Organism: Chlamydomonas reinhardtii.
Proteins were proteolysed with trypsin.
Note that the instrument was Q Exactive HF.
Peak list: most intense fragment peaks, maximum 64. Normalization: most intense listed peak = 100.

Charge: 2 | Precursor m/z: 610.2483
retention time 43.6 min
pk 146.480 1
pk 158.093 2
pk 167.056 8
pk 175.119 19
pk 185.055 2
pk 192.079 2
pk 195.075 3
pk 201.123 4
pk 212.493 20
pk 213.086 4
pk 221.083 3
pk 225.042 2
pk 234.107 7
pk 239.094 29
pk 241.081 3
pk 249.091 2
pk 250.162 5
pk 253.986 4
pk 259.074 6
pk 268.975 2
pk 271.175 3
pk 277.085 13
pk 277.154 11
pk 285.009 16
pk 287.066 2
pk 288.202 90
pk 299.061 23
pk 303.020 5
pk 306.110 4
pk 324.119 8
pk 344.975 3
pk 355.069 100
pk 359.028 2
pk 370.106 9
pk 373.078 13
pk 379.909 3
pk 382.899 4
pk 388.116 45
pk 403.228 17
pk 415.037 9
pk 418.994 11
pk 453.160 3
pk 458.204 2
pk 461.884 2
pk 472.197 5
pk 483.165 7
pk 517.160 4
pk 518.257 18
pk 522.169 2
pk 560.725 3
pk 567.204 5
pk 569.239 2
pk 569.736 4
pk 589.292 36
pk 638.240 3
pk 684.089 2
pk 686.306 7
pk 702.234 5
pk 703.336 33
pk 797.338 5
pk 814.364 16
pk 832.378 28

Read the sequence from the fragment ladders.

Since the precursor at m/z 610.2483 has charge 2+, its neutral mass is 1218.482 Da.

y series read C-terminus first; origin at water plus a proton (19.018):
y1 175.119: +156.101 = R
y2 288.202: +113.083 = L/I
y3 403.228: +115.026 = D
y4 518.257: +115.029 = D
y5 589.292: +71.035 = A
y6 703.336: +114.044 = N
y7 832.378: +129.042 = E
Mass difference, last y ion to MH+: 387.11 = a stretch of undetermined residues

b series, reading in from the N-terminus, initial value a proton (1.007):
b2 241.081: +240.074 = a gap (could be C + H, in either order)
b3 388.116: +147.035 = M(+15.99)
b4 517.160: +129.044 = E
b6 702.234: +185.074 = a gap (could be A + N, or G + Q, in either order)

The steps fix [gap 240.074]M[+15.9949]ENADDLR, where a mass stands for residues that they leave open. Mass does not tell L from I, so L stands for either.

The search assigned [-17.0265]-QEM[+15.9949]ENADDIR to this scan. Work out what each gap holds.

240.074 Da is [-17.0265]-QE, whose residues add up to 240.075.
Total: 1218.482 Da calculated, 1218.482 Da from the precursor.

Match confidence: secure
Fragment annotation:
| m/z | ion |
|---|---|
| 158.093 | y1-NH3 |
| 175.119 | y1 |
| 213.086 | a2 |
| 241.081 | b2 |
| 249.091 | internal-EM[+15.9949]-CO |
| 259.074 | internal-EM[+15.9949]-H2O |
| 271.175 | y2-NH3 |
| 277.085 | internal-EM[+15.9949] |
| 288.202 | y2 |
| 324.119 | b3-CH4SO |
| 370.106 | b3-H2O |
| 388.116 | b3 |
| 403.228 | y3 |
| 453.160 | b4-CH4SO |
| 517.160 | b4 |
| 518.257 | y4 |
| 567.204 | b5-CH4SO |
| 589.292 | y5 |
| 638.240 | b6-CH4SO |
| 686.306 | y6-NH3 |
| 702.234 | b6 |
| 703.336 | y6 |
| 814.364 | y7-H2O |
| 832.378 | y7 |